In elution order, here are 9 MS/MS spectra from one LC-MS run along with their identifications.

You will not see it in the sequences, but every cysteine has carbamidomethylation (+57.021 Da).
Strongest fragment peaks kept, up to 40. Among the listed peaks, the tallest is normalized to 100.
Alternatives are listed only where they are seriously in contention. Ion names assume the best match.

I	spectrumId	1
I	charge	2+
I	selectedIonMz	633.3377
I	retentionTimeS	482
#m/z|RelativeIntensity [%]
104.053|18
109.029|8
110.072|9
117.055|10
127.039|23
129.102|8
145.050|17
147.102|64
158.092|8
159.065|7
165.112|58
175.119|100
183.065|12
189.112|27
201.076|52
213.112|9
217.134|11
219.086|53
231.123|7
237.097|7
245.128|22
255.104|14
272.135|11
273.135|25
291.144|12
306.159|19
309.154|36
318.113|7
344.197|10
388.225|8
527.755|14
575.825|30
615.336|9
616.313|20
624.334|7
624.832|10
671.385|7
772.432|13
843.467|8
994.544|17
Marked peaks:
175.119 → y1
994.544 → y10
575.825 → y11++
272.135 → b2
158.092 → y1-NH3
255.104 → b2-NH3
624.334 → p-H2O++
624.832 → p-NH3++
110.072 → imm H
Peptide: DRPTATAALGHR [90%]
Mass error: -2.2 ppm
Backbone bonds with an ion: 3 of 11
Species: Chlamydomonas reinhardtii

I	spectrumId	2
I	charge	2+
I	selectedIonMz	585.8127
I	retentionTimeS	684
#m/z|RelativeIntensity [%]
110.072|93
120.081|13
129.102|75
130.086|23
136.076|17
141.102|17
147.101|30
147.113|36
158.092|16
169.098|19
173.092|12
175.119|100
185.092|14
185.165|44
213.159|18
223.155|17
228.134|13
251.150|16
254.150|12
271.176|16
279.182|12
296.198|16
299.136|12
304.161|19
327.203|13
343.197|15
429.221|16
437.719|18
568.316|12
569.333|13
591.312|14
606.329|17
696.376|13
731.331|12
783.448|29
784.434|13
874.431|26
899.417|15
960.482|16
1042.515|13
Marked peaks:
147.113 → y1
591.312 → y5
874.431 → y8
437.719 → y8++
1042.515 → y10
129.102 → y1-H2O
130.086 → y1-NH3
279.182 → b3-H2O
120.081 → imm F
Peptide: KPAPGEPEFAK [90%]
Mass error: +2.4 ppm
Backbone bonds with an ion: 4 of 10
Species: Chlamydomonas reinhardtii

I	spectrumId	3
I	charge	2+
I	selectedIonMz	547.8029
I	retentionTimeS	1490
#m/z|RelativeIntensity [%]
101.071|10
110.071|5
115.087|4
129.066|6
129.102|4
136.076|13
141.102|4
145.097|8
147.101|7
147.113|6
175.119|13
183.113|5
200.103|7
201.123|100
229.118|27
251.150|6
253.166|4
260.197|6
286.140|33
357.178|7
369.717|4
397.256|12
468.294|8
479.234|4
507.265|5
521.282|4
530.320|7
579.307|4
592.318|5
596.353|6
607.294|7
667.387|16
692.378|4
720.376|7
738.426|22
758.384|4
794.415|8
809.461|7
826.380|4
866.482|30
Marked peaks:
147.113 → y1
260.197 → y2
397.256 → y3
468.294 → y4
596.353 → y5
667.387 → y6
738.426 → y7
369.717 → y7++
809.461 → y8
866.482 → y9
229.118 → b2
286.140 → b3
357.178 → b4
129.102 → y1-H2O
201.123 → a2
129.066 → internal GA
200.103 → internal AQ
251.150 → internal HL
101.071 → imm Q
110.071 → imm H
Peptide: DLGAAAQAHLK [99%]
Mass error: +3.0 ppm
Backbone bonds with an ion: 9 of 10
Species: Chlamydomonas reinhardtii

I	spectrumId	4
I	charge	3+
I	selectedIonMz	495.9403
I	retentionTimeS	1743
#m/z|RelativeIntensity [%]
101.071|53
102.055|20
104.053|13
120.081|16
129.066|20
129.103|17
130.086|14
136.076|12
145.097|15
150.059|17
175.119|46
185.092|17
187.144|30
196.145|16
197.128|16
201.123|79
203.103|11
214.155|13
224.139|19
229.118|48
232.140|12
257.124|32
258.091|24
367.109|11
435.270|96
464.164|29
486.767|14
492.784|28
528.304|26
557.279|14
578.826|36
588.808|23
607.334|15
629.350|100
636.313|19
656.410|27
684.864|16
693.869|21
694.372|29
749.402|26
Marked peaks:
175.119 → y1
656.410 → y6
435.270 → y8++
492.784 → y9++
528.304 → y10++
578.826 → y11++
629.350 → y12++
693.869 → y13++
229.118 → b2
684.864 → y13-H2O++
201.123 → a2
185.092 → internal TT-H2O
203.103 → internal TT
102.055 → imm E
694.372 → y13++ M+1
Peptide: VETTADGRPLGITR [99%]
Mass error: +2.9 ppm
Backbone bonds with an ion: 8 of 13
Species: Chlamydomonas reinhardtii

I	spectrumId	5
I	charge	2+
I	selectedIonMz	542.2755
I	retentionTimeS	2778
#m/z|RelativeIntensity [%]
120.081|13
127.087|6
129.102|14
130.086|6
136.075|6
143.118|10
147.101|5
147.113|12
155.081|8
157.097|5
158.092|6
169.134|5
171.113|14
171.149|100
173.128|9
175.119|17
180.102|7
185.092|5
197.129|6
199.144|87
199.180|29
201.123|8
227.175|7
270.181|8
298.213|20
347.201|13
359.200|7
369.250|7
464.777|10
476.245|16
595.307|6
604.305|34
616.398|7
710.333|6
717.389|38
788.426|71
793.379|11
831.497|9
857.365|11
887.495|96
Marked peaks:
147.113 → y1
595.307 → y5
710.333 → y6
857.365 → y7
227.175 → b2
129.102 → y1-H2O
130.086 → y1-NH3
476.245 → y4-H2O
199.180 → a2
120.081 → imm F
Peptide: LLM[Oxidation]DTFAEK [90%]
Mass error: +4.3 ppm
Backbone bonds with an ion: 4 of 8

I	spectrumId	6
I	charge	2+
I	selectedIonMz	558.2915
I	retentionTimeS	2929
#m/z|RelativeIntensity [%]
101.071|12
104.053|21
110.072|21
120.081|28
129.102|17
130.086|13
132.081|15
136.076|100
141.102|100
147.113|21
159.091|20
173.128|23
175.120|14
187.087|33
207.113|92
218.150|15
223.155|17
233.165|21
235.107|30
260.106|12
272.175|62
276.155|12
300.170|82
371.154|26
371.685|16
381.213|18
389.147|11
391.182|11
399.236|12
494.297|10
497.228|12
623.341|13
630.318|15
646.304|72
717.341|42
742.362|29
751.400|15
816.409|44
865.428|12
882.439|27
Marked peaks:
147.113 → y1
276.155 → y2
391.182 → y3
646.304 → y6
717.341 → y7
816.409 → y8
300.170 → b2
399.236 → b3
129.102 → y1-H2O
130.086 → y1-NH3
272.175 → a2
371.154 → internal PSAD
159.091 → imm W
Peptide: LWVAPSADEK [99%]
Mass error: +2.3 ppm
Backbone bonds with an ion: 6 of 9
Species: Chlamydomonas reinhardtii
Probable co-eluting peptide: AYMQELYAK [z=2] - y2 218.150, b2 235.107, y3 381.213, y4 494.297, y5 623.341, y6 751.400, y7 882.439

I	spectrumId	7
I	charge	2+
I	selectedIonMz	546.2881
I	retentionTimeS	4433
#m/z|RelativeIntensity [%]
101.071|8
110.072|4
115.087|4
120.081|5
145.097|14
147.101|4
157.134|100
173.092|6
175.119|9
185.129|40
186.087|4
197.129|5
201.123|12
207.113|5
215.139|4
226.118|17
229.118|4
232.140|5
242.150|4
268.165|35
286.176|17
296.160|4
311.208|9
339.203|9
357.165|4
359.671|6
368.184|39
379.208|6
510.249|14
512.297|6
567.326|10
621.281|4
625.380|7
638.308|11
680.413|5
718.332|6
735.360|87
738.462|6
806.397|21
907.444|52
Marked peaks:
175.119 → y1
232.140 → y2
379.208 → y3
510.249 → y4
638.308 → y5
735.360 → y6
368.184 → y6++
806.397 → y7
907.444 → y8
185.129 → b2
286.176 → b3
621.281 → y5-NH3
718.332 → y6-NH3
359.671 → y6-NH3++
268.165 → b3-H2O
339.203 → b4-H2O
157.134 → a2
145.097 → internal TA-CO
173.092 → internal TA
197.129 → internal IT-H2O
215.139 → internal IT
226.118 → internal PQ
101.071 → imm Q
120.081 → imm F
Peptide: AITAPQMFGR [99%]
Mass error: +2.1 ppm
Backbone bonds with an ion: 8 of 9

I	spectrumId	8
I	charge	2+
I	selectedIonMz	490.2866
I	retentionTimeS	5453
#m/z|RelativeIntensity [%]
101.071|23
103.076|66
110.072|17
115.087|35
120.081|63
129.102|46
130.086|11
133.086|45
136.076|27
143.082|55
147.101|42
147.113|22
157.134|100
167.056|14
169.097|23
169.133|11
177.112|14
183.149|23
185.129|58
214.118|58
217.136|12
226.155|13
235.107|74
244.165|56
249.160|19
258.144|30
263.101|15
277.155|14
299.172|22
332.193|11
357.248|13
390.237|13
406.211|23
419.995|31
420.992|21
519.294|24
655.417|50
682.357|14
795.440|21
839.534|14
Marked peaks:
147.113 → y1
406.211 → y3
519.294 → y4
682.357 → y5
795.440 → y6
185.129 → b2
129.102 → y1-H2O
130.086 → y1-NH3
258.144 → y2-NH3
157.134 → a2
390.237 → internal LLY
101.071 → imm Q
136.076 → imm Y
Peptide: ALLYLMQK [99%]
Mass error: +1.5 ppm
Backbone bonds with an ion: 5 of 7
Species: Chlamydomonas reinhardtii

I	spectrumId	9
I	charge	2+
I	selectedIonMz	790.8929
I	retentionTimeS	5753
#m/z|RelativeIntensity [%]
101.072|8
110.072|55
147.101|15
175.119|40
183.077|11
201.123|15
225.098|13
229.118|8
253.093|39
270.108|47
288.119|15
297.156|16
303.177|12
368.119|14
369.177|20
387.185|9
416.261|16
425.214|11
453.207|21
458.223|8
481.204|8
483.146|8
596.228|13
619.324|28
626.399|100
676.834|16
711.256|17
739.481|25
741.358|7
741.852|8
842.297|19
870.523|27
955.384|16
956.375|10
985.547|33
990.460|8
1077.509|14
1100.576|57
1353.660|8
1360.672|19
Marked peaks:
175.119 → y1
303.177 → y2
416.261 → y3
626.399 → y5
739.481 → y6
870.523 → y7
985.547 → y8
1100.576 → y9
619.324 → y10++
676.834 → y11++
741.358 → y12++
229.118 → b2
481.204 → b4
596.228 → b5
711.256 → b6
842.297 → b7
955.384 → b8
201.123 → a2
453.207 → a4
225.098 → internal DH-CO
253.093 → internal DH
368.119 → internal DHD
483.146 → internal DHDD
101.072 → imm Q
110.072 → imm H
Peptide: VEDHDDMLPILQR [99%]
Mass error: +3.0 ppm
Backbone bonds with an ion: 11 of 12
Species: Chlamydomonas reinhardtii

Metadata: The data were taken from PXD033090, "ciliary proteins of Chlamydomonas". Biological source: Chlamydomonas reinhardtii. Sample conditions: strain: 21gr (CC-1690, mt+); genotype: wild type; material: cilia. Proteins were subjected to digestion with trypsin. The peptide ions were fragmented by HCD; the mass spectrometer was Q Exactive HF.